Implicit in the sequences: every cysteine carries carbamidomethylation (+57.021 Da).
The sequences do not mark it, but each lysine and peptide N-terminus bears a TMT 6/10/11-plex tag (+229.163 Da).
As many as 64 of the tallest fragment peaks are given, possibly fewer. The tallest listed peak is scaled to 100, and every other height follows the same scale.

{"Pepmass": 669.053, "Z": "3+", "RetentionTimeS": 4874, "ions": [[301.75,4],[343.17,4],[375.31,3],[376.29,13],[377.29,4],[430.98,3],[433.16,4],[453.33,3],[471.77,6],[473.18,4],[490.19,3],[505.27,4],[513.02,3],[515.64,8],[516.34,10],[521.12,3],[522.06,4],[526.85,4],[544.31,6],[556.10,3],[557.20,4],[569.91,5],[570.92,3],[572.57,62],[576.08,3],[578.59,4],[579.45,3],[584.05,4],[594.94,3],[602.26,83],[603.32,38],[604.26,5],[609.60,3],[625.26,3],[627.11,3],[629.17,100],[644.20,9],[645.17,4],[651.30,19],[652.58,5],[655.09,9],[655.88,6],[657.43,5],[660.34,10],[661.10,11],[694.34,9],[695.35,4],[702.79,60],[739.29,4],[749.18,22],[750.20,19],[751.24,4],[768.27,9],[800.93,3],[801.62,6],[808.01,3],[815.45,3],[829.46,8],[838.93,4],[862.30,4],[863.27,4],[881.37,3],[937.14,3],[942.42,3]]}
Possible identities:
  FPTPESAALLFPEK	confident
Modified residues: only the fixed ones; Calculated monoisotopic mass: 2004.1338 Da; Explained intensity: 57%; Organism: Homo sapiens; Neutral mass: 2004.137 Da
Annotation:
- y1 +K, 376.29
- y2 +E, 505.27
- y3 +P, 602.26
- y4 +F, 749.18
- b9++, 572.57
- b10++ +L, 629.17
- b11++ +F, 702.79
- y3 13C, 603.32

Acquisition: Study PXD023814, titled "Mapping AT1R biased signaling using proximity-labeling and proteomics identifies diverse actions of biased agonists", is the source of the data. The sample was taken from Homo sapiens. Digested with trypsin. Which fragmentation method? CID. Low-resolution MS/MS; allow 0.5 m/z on fragment masses.